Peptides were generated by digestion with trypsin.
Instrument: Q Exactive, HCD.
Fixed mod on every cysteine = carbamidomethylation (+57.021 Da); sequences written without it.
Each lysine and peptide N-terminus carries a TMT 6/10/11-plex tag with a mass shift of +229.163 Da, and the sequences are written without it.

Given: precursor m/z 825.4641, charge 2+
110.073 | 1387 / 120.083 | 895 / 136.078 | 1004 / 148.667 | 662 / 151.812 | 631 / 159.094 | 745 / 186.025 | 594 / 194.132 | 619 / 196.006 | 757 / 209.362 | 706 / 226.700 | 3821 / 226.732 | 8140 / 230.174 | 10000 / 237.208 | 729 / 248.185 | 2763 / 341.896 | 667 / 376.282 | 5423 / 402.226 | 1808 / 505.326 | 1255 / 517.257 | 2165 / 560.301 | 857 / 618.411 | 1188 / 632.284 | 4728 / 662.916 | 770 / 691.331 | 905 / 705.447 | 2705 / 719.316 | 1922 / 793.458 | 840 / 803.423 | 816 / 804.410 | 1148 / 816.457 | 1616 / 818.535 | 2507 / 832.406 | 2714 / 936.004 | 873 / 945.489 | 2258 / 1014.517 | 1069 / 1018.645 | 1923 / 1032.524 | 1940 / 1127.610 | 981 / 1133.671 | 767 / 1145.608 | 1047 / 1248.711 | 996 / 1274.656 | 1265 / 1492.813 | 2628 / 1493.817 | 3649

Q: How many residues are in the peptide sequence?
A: It contains 11 residues.

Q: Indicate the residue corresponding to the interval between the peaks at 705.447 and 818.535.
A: The match is leucine or isoleucine (L/I): gap 113.088, residue mass 113.084.

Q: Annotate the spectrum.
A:
m/z 376.28: y1
m/z 505.33: y2
m/z 618.41: y3
m/z 705.45: y4
m/z 818.54: y5
m/z 1018.65: y7
m/z 1133.67: y8
m/z 1248.71: y9
m/z 402.23: b2
m/z 517.26: b3
m/z 632.28: b4
m/z 719.32: b5
m/z 832.41: b6
m/z 945.49: b7
m/z 1032.52: b8
m/z 1145.61: b9
m/z 1274.66: b10
m/z 1014.52: b8-H2O
m/z 1127.61: b9-H2O
m/z 691.33: a5
m/z 804.41: a6
m/z 816.46: p-H2O++
m/z 230.17: tag ion

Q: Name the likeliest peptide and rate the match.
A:
1. GDDDSLLSLEK	almost certain

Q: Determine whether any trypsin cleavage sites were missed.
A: None were missed.

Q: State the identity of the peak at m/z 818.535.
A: The peak at m/z 818.535 is y5: the last 5 residues (LSLEK), charge 1+.

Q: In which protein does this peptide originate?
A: PnsB1 (AXX17_At1g16750, A0A178WIH5), residues 323 to 333; number of other genes with the same peptide: 1.

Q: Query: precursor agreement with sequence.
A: Computed m/z 825.4535, giving +12.8 ppm error.